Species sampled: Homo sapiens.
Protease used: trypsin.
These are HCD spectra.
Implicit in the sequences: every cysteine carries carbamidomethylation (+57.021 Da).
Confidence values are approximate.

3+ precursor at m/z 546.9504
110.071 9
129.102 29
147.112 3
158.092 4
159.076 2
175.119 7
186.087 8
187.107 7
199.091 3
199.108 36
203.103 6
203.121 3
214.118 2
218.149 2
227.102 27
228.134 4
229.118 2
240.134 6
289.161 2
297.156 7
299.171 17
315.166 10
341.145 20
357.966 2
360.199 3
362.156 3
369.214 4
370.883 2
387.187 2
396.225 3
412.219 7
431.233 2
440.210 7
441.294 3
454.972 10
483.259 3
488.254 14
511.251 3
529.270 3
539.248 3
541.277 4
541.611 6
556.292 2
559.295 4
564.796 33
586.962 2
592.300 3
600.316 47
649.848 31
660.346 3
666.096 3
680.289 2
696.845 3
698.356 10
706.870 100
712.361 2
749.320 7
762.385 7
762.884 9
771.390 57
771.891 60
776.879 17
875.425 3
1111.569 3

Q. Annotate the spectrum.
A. [(706.870, "y16 2+"), (771.891, "y17 2+ 13C"), (771.390, "y17 2+"), (600.316, "y14 2+"), (199.108, "a2"), (564.796, "y13 2+"), (649.848, "y15 2+"), (227.102, "b2"), (341.145, "b3"), (488.254, "y6"), (698.356, "y16-NH3 2+"), (762.884, "y17-NH3 2+"), (186.087, "internal AGG"), (762.385, "y17-H2O 2+"), (175.119, "y1"), (412.219, "a4"), (440.210, "b4"), (541.611, "prec-NH3 3+ 13C"), (559.295, "y7"), (541.277, "prec-NH3 3+"), (158.092, "y1-NH3"), (1111.569, "y13-NH3"), (875.425, "y11"), (660.346, "y8"), (511.251, "b5"), (483.259, "a5"), (360.199, "y4"), (289.161, "y3"), (431.233, "y5"), (214.118, "internal NV")]

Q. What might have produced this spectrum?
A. PENVAPRSGATAGAAGGR, 0.99